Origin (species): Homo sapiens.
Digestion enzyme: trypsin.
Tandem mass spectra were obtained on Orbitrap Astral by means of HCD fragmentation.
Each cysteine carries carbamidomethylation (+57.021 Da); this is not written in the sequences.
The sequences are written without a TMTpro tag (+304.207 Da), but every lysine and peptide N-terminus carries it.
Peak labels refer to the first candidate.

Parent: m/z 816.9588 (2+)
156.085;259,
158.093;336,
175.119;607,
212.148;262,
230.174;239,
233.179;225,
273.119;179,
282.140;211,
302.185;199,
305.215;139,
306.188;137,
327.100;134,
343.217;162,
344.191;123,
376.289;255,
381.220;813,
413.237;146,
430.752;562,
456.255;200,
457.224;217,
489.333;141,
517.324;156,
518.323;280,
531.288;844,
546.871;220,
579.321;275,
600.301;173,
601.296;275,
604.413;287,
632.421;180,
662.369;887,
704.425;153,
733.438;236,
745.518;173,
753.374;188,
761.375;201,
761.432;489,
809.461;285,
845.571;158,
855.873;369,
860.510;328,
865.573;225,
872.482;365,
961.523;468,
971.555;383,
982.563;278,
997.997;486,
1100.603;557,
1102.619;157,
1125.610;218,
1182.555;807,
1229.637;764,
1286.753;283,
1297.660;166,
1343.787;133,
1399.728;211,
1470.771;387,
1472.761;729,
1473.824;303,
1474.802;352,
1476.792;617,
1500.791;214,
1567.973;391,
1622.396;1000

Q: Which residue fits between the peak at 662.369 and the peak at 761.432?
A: The interval measures 99.063 and matches valine (V), residue mass 99.068.

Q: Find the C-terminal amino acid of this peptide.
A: Arginine, R.

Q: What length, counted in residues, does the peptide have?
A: It contains 12 residues.

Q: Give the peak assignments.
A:
y1 +R: 175.12
y5: 531.29
y8 +VLE: 872.48
y9 +V: 971.56
y10 +E: 1100.60
y11 +E: 1229.64
b3 +VEE: 662.37
b4 +V: 761.43
b5 +V: 860.51
b7 +LE: 1102.62
b9 +AI: 1286.75
b10 +G: 1343.79
y1-NH3: 158.09
y2-NH3: 273.12
a1: 376.29
a4: 733.44
int. VLEA: 413.24
intact tag: 305.22

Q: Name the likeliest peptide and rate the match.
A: VEEVVLEAIGDR
ID confidence: 0.99
Not ruled out: none in contention

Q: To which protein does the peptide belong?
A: Paralemmin-3 (PALM3, A6NDB9), residues 244 to 255.

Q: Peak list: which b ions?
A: b3, b4, b5, b7, b9 and b10.